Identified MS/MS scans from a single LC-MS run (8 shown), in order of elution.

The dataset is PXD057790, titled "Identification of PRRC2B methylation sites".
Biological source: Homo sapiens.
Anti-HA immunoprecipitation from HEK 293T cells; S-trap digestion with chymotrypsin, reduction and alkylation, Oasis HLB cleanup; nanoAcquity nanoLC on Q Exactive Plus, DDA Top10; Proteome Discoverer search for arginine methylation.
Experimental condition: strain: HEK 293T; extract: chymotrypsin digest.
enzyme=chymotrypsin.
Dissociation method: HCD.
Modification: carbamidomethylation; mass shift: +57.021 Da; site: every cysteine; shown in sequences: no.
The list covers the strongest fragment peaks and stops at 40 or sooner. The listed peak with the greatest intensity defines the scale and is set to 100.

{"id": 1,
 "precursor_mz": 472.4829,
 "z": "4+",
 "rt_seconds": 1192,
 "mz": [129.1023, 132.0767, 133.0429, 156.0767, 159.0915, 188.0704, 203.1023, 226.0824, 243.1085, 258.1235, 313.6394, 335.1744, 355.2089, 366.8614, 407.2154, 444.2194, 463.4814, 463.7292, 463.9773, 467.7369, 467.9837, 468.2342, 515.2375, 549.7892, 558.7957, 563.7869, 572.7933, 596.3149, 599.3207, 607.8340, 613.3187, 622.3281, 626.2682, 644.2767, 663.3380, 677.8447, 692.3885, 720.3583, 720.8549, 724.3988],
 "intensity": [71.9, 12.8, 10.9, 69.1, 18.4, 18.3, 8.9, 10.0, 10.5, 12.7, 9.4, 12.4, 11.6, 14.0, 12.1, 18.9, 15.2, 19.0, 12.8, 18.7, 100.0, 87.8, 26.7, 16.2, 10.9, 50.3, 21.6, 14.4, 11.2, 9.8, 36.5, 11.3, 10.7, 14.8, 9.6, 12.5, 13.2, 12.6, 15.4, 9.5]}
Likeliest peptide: EDEKKARMGVVECAKH
P(correct): 90%
Mods: only the fixed ones
Formula: C77H131N25O26S2
Backbone bonds with an ion: 5 of 15
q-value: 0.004
Peak assignments: 133.0429 -> immonium C(cam); 156.0767 -> y1; 258.1235 -> y4 2+; 313.6394 -> y5-H2O 2+; 355.2089 -> y3; 467.9837 -> p-H2O 4+; 468.2342 -> p-NH3 4+; 515.2375 -> y4; 563.7869 -> b10-H2O 2+; 572.7933 -> b10 2+; 613.3187 -> b11-H2O 2+; 622.3281 -> b11 2+; 626.2682 -> y5-H2O; 644.2767 -> y5; 677.8447 -> b12-H2O 2+

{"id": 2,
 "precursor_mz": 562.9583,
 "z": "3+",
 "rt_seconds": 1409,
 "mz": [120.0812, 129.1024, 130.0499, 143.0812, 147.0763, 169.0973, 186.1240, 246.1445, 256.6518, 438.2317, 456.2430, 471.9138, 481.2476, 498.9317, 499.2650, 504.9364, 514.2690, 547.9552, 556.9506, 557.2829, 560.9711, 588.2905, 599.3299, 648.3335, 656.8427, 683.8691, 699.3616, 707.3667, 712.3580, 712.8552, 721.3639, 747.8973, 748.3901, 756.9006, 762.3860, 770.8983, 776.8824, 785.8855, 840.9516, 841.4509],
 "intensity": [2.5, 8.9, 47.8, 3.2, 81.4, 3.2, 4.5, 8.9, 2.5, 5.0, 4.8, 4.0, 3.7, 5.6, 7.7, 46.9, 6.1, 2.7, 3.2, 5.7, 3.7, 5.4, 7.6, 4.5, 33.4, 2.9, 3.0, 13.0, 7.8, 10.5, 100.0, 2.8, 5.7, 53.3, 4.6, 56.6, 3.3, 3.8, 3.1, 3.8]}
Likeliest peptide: NVRSMPIRKDDEVQ
P(correct): 90%
Mods: none
Formula: C69H119N23O24S
Backbone bonds with an ion: 5 of 13
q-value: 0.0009
Peak assignments: 130.0499 -> y1-NH3; 147.0763 -> y1; 186.1240 -> a2; 246.1445 -> y2; 556.9506 -> p-H2O 3+; 557.2829 -> p-NH3 3+; 588.2905 -> b5; 599.3299 -> b10 2+; 648.3335 -> b11-NH3 2+; 656.8427 -> b11 2+; 712.3580 -> b12-H2O 2+; 712.8552 -> b12-NH3 2+; 721.3639 -> b12 2+; 762.3860 -> b13-NH3 2+; 770.8983 -> b13 2+

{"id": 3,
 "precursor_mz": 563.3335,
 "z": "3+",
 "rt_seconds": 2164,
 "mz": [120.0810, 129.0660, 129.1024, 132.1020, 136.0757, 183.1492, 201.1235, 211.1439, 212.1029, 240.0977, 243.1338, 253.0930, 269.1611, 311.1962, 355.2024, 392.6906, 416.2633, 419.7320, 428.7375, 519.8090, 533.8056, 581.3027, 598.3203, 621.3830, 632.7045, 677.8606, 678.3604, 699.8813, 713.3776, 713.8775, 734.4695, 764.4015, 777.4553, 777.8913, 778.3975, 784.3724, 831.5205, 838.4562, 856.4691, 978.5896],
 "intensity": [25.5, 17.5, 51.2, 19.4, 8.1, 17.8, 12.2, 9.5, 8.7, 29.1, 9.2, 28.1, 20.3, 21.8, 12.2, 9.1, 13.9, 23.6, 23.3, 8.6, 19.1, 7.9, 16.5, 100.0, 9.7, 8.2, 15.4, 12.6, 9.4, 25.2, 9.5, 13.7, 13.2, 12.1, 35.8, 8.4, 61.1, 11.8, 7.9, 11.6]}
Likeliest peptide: HDSKIKFPLPHRVL selected as M+1
P(correct): 99%
Mods: none
Formula: C79H127N23O18
Backbone bonds with an ion: 7 of 13
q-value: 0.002
Peak assignments: 120.0810 -> immonium F; 132.1020 -> y1; 183.1492 -> int. PL-CO; 211.1439 -> int. PL; 253.0930 -> b2; 311.1962 -> y5 2+; 355.2024 -> b6 2+; 416.2633 -> y7 2+; 419.7320 -> b7-H2O 2+; 428.7375 -> b7 2+; 533.8056 -> b9 2+; 581.3027 -> b5; 621.3830 -> y5; 734.4695 -> y6; 831.5205 -> y7; 838.4562 -> b7-H2O; 856.4691 -> b7; 978.5896 -> y8

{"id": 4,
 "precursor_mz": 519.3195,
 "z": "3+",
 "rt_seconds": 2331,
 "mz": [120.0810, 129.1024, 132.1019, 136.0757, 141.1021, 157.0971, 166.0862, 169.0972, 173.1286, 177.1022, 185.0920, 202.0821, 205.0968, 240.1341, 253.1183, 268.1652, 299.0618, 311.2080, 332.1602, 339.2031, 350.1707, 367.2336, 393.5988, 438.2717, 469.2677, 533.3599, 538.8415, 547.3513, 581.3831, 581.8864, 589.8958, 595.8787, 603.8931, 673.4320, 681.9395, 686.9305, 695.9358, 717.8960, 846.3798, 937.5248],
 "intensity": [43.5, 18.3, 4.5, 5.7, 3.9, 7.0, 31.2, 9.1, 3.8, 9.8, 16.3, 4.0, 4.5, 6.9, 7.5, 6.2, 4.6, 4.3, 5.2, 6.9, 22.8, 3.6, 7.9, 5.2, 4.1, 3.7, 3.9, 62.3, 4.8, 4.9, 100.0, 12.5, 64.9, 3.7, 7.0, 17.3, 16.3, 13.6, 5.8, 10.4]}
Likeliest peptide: IRVRKQVVNIPSF
P(correct): 90%
Mods: none
Formula: C71H122N22O17
Backbone bonds with an ion: 4 of 12
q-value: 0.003
Peak assignments: 120.0810 -> immonium F; 157.0971 -> int. PS-CO; 166.0862 -> y1; 185.0920 -> int. PS; 253.1183 -> y2; 332.1602 -> y3-H2O; 350.1707 -> y3; 538.8415 -> b9-NH3 2+; 547.3513 -> b9 2+; 603.8931 -> b10 2+; 686.9305 -> b12-H2O 2+; 695.9358 -> b12 2+

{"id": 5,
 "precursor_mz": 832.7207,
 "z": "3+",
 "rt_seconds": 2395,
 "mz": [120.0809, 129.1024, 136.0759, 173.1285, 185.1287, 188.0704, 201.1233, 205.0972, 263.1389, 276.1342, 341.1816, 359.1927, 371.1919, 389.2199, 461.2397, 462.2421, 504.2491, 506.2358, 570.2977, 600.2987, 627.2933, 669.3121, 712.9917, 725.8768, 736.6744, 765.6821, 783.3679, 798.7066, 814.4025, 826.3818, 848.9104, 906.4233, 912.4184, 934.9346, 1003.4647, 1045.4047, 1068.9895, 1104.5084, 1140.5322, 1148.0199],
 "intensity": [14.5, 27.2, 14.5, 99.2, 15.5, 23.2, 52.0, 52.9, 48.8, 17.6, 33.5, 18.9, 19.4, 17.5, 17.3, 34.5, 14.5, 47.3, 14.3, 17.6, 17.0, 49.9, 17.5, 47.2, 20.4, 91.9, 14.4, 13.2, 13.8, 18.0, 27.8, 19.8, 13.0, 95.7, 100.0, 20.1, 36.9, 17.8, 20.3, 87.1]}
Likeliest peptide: TVSAMHGDMDQKERDVIMREF selected as M+1
P(correct): 90%
Mods: none
Formula: C103H167N31O35S3
Backbone bonds with an ion: 9 of 20
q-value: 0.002
Peak assignments: 120.0809 -> immonium F; 173.1285 -> a2; 201.1233 -> b2; 341.1816 -> b4-H2O; 359.1927 -> b4; 627.2933 -> b6; 725.8768 -> y11 2+; 736.6744 -> y18 3+; 765.6821 -> y19 3+; 798.7066 -> y20 3+; 826.3818 -> p-H2O 3+; 848.9104 -> y13 2+; 906.4233 -> y14 2+; 934.9346 -> y15 2+; 1003.4647 -> y16 2+; 1045.4047 -> b10; 1068.9895 -> y17 2+; 1104.5084 -> y18 2+; 1148.0199 -> y19 2+

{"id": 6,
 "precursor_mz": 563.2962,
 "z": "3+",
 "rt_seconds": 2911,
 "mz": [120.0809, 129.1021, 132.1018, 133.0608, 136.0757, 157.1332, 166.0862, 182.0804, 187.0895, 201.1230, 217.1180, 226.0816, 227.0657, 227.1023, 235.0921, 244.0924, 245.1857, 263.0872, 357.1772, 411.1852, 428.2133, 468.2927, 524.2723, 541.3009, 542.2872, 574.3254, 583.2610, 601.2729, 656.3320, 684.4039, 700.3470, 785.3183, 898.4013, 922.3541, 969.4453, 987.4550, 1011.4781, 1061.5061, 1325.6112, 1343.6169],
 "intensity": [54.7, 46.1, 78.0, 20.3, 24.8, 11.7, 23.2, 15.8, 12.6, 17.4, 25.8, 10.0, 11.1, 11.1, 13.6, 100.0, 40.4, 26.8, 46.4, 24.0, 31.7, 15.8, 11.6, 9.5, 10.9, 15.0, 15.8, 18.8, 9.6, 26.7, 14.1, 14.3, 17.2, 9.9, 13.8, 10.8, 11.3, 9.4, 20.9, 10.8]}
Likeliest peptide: DQLALDSPKGCGTVLL selected as M+1
P(correct): 99%
Mods: only the fixed ones
Formula: C72H123N19O25S
Backbone bonds with an ion: 7 of 15
Peak assignments: 132.1018 -> y1; 201.1230 -> int. TV; 226.0816 -> b2-H2O; 227.0657 -> b2-NH3; 244.0924 -> b2; 245.1857 -> y2; 357.1772 -> b3; 411.1852 -> b4-NH3; 428.2133 -> b4; 524.2723 -> b5-NH3; 541.3009 -> b5; 601.2729 -> int. PKGCGT; 1325.6112 -> b13-H2O; 1343.6169 -> b13

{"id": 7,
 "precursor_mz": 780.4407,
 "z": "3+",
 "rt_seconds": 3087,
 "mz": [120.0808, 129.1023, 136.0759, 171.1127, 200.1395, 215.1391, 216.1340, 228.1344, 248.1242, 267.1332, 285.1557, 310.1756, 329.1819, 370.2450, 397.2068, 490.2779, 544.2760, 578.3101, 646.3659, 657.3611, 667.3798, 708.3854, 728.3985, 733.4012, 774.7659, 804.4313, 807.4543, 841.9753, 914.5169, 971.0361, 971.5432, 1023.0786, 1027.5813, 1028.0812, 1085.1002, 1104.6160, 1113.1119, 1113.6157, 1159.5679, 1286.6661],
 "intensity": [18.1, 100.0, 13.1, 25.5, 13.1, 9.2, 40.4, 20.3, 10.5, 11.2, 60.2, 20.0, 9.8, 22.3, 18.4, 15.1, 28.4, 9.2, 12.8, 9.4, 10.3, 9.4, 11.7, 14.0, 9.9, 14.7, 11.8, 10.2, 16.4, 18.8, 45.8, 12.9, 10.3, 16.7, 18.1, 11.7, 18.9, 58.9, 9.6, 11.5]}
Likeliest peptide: IGNLNTLVVKKSDVEAIFSKY selected as M+1
P(correct): 99%
Mods: none
Formula: C107H176N26O32
Backbone bonds with an ion: 10 of 20
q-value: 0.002
Peak assignments: 120.0808 -> immonium F; 136.0759 -> immonium Y; 171.1127 -> b2; 200.1395 -> int. NL-CO; 215.1391 -> int. TL; 216.1340 -> int. KS; 228.1344 -> int. NL; 285.1557 -> b3; 310.1756 -> y2; 329.1819 -> y5 2+; 397.2068 -> y3; 544.2760 -> y4; 657.3611 -> y5; 728.3985 -> y6; 971.0361 -> y17 2+; 971.5432 -> b18 2+; 1027.5813 -> y18 2+; 1028.0812 -> y18 2+ isotope; 1113.1119 -> y20 2+; 1113.6157 -> y20 2+ isotope; 1286.6661 -> y11

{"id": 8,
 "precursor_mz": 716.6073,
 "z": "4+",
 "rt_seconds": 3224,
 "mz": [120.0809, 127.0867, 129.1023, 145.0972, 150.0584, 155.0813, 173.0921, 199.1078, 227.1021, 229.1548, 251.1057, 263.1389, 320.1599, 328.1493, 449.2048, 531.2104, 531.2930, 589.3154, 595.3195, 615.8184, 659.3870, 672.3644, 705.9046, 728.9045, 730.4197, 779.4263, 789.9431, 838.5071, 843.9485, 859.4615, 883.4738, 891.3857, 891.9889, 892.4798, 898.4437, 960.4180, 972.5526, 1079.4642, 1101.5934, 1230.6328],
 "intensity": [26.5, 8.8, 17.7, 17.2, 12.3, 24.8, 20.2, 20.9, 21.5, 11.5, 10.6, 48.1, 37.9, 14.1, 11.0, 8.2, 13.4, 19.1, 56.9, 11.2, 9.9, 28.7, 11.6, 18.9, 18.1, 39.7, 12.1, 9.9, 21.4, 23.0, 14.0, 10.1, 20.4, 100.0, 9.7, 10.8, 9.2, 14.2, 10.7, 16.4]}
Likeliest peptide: ATDNEKMTSTPETLLEEIEAKNREL selected as M+1
P(correct): 99%
Mods: none
Formula: C119H200N32O47S
Backbone bonds with an ion: 15 of 24
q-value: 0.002
Peak assignments: 145.0972 -> a2; 155.0813 -> b2-H2O; 173.0921 -> b2; 199.1078 -> int. TP; 227.1021 -> int. PE; 328.1493 -> int. TPE; 531.2104 -> b5; 531.2930 -> y4; 595.3195 -> y15 3+; 615.8184 -> y10 2+; 659.3870 -> y5; 672.3644 -> y11 2+; 728.9045 -> y12 2+; 730.4197 -> y6; 779.4263 -> y13 2+; 843.9485 -> y14 2+; 859.4615 -> y7; 883.4738 -> y15-H2O 2+; 891.3857 -> b8; 892.4798 -> y15 2+; 960.4180 -> b9-H2O; 972.5526 -> y8; 1079.4642 -> b10; 1101.5934 -> y9; 1230.6328 -> y10